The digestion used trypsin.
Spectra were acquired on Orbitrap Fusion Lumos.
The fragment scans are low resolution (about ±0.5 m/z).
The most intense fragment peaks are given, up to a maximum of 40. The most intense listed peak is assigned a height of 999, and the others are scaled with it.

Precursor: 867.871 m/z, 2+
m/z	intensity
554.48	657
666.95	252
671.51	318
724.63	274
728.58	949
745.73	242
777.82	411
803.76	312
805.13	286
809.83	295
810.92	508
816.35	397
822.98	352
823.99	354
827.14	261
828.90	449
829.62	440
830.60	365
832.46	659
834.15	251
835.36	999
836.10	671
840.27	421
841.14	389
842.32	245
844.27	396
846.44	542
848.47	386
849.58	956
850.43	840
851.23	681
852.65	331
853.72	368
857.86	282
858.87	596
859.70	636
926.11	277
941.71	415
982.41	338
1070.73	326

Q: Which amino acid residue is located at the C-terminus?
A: Arginine, written R.

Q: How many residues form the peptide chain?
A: It has 16 residues.

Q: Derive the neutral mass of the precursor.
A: 1733.727 Da. Working: subtract the proton mass 1.00728 from the m/z, then multiply by 2.

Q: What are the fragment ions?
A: 666.95 y12(2+), 671.51 y6, 724.63 y13(2+), 827.14 y8, 858.87 p-18(2+), 1070.73 y10

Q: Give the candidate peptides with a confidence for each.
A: DATDDFENVGHSNSAR
Estimated confidence: 99%

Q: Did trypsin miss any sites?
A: Zero missed sites.

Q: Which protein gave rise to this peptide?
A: Cytochrome b5 heme-binding domain-containing protein (SELMODRAFT_229336, D8SXS8), residues 62 to 77 (shared; other genes: 1).

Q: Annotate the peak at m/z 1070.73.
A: The ion at m/z 1070.73 is y10, corresponding to the last 10 residues (ENVGHSNSAR), charge 1+.

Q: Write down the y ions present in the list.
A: y6, y8, y10, y12 and y13.